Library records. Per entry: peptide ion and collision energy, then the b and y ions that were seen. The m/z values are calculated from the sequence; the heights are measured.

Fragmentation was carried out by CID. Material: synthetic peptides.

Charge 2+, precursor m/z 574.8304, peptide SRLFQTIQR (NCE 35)
[175.119, 27%] <y1>
[244.140, 27%] <b2>
[259.158, 2%] <y4^2>
[303.178, 15%] <y2>
[323.188, 9%] <y5^2>
[357.224, 8%] <b3>
[367.203, 3%] <b6^2>
[416.262, 20%] <y3>
[423.745, 2%] <b7^2>
[453.264, 2%] <y7^2>
[487.775, 7%] <b8^2>
[504.293, 16%] <b4>
[517.309, 57%] <y4>
[531.314, 10%] <y8^2>
[632.352, 32%] <b5>
[645.368, 61%] <y5>
[733.399, 37%] <b6>
[792.436, 84%] <y6>
[846.483, 54%] <b7>
[905.520, 100%] <y7>
[974.542, 70%] <b8>

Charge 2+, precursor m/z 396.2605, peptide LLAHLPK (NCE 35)
[147.113, 6%] <y1>
[227.175, 23%] <b2>
[244.166, 14%] <y2>
[283.176, 9%] <y5^2>
[298.213, 3%] <b3>
[339.719, 16%] <y6^2>
[357.250, 8%] <y3>
[435.271, 6%] <b4>
[494.309, 10%] <y4>
[548.355, 17%] <b5>
[565.346, 100%] <y5>
[645.408, 7%] <b6>
[678.430, 12%] <y6>

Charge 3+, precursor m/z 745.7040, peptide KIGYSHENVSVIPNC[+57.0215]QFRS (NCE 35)
[409.219, 2%] <y3>
[454.706, 18%] <y7^2>
[465.227, 2%] <b8^2>
[511.248, 8%] <y8^2>
[514.762, 8%] <b9^2>
[537.278, 2%] <y4>
[549.303, 2%] <b5>
[558.278, 8%] <b10^2>
[604.298, 1%] <y10^2>
[607.812, 39%] <b11^2>
[653.832, 2%] <y11^2>
[664.354, 100%] <b12^2>
[686.362, 1%] <b6>
[697.309, 3%] <y5>
[710.854, 13%] <y12^2>
[712.880, 3%] <b13^2>
[769.902, 2%] <b14^2>
[811.352, 3%] <y6>
[908.404, 73%] <y7>
[913.946, 1%] <b16^2>
[929.448, 1%] <b8>
[987.481, 3%] <b17^2>
[997.463, 3%] <y17^2>
[1021.488, 11%] <y8>
[1028.516, 2%] <b9>
[1054.005, 8%] <y18^2>
[1120.557, 3%] <y9>
[1207.589, 3%] <y10>
[1214.616, 3%] <b11>
[1327.700, 8%] <b12>

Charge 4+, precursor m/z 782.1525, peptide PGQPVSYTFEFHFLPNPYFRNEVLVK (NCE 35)
[283.140, 9%] <b3>
[458.334, 1%] <y4>
[479.261, 1%] <b5>
[625.009, 2%] <y15^3>
[632.856, 2%] <y10^2>
[674.032, 7%] <y16^3>
[695.825, 3%] <b12^2>
[717.046, 1%] <y17^3>
[729.357, 2%] <b7>
[738.404, 14%] <y12^2>
[766.069, 3%] <y18^3>
[769.359, 1%] <b13^2>
[794.946, 2%] <y13^2>
[799.751, 4%] <y19^3>
[854.106, 8%] <y20^3>
[868.480, 11%] <y14^2>
[883.116, 16%] <y21^3>
[890.092, 4%] <b22^3>
[916.139, 7%] <y22^3>
[923.115, 3%] <b23^3>
[931.449, 1%] <b16^2>
[937.010, 8%] <y15^2>
[948.490, 100%] <y23^3>
[960.810, 8%] <b24^3>
[993.832, 2%] <b25^3>
[1004.589, 2%] <y8>
[1010.544, 14%] <y16^2>
[1075.065, 3%] <y17^2>
[1148.599, 2%] <y18^2>
[1199.123, 3%] <y19^2>
[1280.655, 1%] <y20^2>
[1324.171, 4%] <y21^2>

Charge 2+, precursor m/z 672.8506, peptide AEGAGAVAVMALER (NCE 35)
[201.087, 2%] <b2>
[258.108, 4%] <b3>
[304.162, 8%] <y2>
[329.146, 5%] <b4>
[386.167, 2%] <b5>
[417.246, 13%] <y3>
[457.204, 12%] <b6>
[488.283, 27%] <y4>
[508.781, 2%] <y10^2>
[544.300, 2%] <y11^2>
[556.273, 27%] <b7>
[572.811, 8%] <y12^2>
[619.323, 46%] <y5>
[627.310, 21%] <b8>
[637.332, 5%] <y13^2>
[718.392, 39%] <y6>
[726.378, 16%] <b9>
[789.429, 100%] <y7>
[857.419, 16%] <b10>
[888.497, 54%] <y8>
[928.456, 9%] <b11>
[959.534, 11%] <y9>
[1016.556, 29%] <y10>
[1041.540, 7%] <b12>
[1087.593, 3%] <y11>
[1144.614, 8%] <y12>
[1170.582, 4%] <b13>

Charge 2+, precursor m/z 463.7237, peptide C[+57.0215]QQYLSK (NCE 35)
[147.113, 12%] <y1>
[234.145, 57%] <y2>
[289.096, 41%] <b2>
[347.229, 29%] <y3>
[383.708, 4%] <y6^2>
[417.155, 20%] <b3>
[510.292, 50%] <y4>
[580.218, 16%] <b4>
[638.351, 100%] <y5>
[693.302, 25%] <b5>
[766.409, 7%] <y6>
[780.334, 12%] <b6>

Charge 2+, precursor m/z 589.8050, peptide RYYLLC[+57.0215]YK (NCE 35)
[292.149, 10%] <y4^2>
[310.176, 33%] <y2>
[320.172, 1%] <b2>
[355.205, 5%] <b5^2>
[435.221, 2%] <b6^2>
[470.207, 38%] <y3>
[483.235, 8%] <b3>
[516.752, 2%] <b7^2>
[583.291, 14%] <y4>
[596.319, 23%] <b4>
[696.375, 5%] <y5>
[709.403, 82%] <b5>
[859.438, 8%] <y6>
[869.434, 100%] <b6>
[1022.502, 13%] <y7>
[1032.497, 59%] <b7>

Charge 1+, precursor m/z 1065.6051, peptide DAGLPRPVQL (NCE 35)
[456.282, 3%] <y4>
[610.331, 4%] <b6>
[709.436, 5%] <y6>
[806.452, 1%] <b8>
[879.541, 3%] <y8>
[934.510, 6%] <b9>
[950.578, 100%] <y9>

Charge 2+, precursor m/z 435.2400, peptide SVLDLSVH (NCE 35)
[187.108, 34%] <b2>
[255.145, 4%] <y2>
[300.192, 8%] <b3>
[342.177, 17%] <y3>
[391.724, 1%] <y7^2>
[415.219, 4%] <b4>
[455.261, 7%] <y4>
[528.303, 4%] <b5>
[570.288, 22%] <y5>
[683.372, 100%] <y6>

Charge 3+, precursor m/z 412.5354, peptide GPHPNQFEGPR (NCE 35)
[175.119, 2%] <y1>
[229.622, 3%] <y4^2>
[252.122, 2%] <b5^2>
[272.172, 6%] <y2>
[292.140, 7%] <b3>
[303.156, 18%] <y5^2>
[316.151, 36%] <b6^2>
[329.193, 75%] <y3>
[367.185, 35%] <y6^2>
[389.685, 78%] <b7^2>
[454.206, 43%] <b8^2>
[458.236, 100%] <y4>
[472.733, 12%] <y8^2>
[482.717, 5%] <b9^2>
[503.236, 5%] <b5>
[541.262, 2%] <y9^2>
[605.304, 33%] <y5>
[631.295, 14%] <b6>
[778.363, 3%] <b7>

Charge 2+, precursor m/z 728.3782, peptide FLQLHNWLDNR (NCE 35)
[261.160, 6%] <b2>
[289.162, 50%] <y2>
[389.218, 23%] <b3>
[404.189, 10%] <y3>
[477.731, 9%] <y7^2>
[502.302, 9%] <b4>
[517.273, 13%] <y4>
[526.787, 2%] <b8^2>
[534.273, 6%] <y8^2>
[584.301, 2%] <b9^2>
[598.302, 17%] <y9^2>
[639.361, 27%] <b5>
[641.322, 3%] <b10^2>
[654.844, 15%] <y10^2>
[703.352, 31%] <y5>
[753.404, 18%] <b6>
[817.395, 72%] <y6>
[939.484, 13%] <b7>
[954.454, 100%] <y7>
[1052.568, 16%] <b8>
[1067.538, 49%] <y8>
[1167.595, 90%] <b9>
[1195.597, 12%] <y9>
[1281.637, 4%] <b10>